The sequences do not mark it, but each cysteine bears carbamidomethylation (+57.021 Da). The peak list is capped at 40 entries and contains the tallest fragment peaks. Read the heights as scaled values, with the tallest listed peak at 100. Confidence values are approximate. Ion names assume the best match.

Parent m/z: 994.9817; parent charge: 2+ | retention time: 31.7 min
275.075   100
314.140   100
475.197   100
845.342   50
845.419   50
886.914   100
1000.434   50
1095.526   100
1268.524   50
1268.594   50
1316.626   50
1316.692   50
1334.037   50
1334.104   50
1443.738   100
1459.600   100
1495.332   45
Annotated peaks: 1443.738 [y12], 275.075 [b2], 475.197 [b4]
Assignment: NCISADDLDDLNIEIIR, 60%
Measured neutral mass: 1987.949 Da

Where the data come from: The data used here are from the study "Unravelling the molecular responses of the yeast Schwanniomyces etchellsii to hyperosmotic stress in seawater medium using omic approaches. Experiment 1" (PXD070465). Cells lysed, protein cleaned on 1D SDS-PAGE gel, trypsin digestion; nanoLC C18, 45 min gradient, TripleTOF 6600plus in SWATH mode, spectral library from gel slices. The protease here was trypsin. Instrument for these spectra: TripleTOF 6600+.